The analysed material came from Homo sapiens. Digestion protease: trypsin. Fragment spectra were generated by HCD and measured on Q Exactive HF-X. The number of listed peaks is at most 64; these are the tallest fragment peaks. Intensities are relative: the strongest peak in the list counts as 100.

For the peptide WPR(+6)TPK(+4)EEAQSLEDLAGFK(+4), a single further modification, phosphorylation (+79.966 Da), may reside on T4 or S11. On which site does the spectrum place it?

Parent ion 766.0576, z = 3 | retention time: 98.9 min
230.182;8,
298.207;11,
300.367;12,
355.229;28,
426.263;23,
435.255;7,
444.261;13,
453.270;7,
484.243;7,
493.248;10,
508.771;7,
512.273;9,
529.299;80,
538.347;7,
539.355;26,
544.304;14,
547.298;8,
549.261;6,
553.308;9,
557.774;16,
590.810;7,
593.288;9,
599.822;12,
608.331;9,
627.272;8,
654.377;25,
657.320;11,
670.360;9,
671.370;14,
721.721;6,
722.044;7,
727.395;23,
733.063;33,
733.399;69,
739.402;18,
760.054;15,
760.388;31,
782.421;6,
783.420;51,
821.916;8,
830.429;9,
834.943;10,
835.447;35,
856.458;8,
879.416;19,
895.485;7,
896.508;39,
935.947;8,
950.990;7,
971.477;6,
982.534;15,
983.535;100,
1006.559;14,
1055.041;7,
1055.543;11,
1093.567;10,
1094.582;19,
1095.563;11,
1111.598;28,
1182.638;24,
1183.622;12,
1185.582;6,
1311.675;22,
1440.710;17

Ion evidence (y15 2+ at 835.447, y9 at 983.535 and y10 at 1111.598) fits T4, not S11. The modification is located at T4, i.e. WPR(+6)T(ph)PK(+4)EEAQSLEDLAGFK(+4).

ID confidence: firm
Annotated peaks:
mz,ion
230.182,internal-PK(+4)
298.207,y2
355.229,y3
426.263,y4
444.261,b7-H3PO4 2+
484.243,b7-H2O 2+
493.248,b7 2+
508.771,b8-H3PO4 2+
529.299,b4-H3PO4
539.355,y5
544.304,b9-H3PO4 2+
547.298,y10-H2O 2+
549.261,b8-NH3 2+
557.774,b8 2+
593.288,b9 2+
608.331,b10-H3PO4 2+
627.272,b4
654.377,y6
657.320,b10 2+
733.399,p-H3PO4 3+
760.054,p-H2O 3+
760.388,p-NH3 3+
783.420,y7
830.429,b14-H3PO4 2+
835.447,y15 2+
856.458,b6
879.416,b14 2+
896.508,y8
935.947,b15 2+
950.990,b17-H3PO4 2+
971.477,b16 2+
983.535,y9
1006.559,y18-H3PO4 2+
1055.543,y18 2+
1093.567,y10-H2O
1094.582,y10-NH3
1111.598,y10
1182.638,y11
1185.582,b9
1311.675,y12
1440.710,y13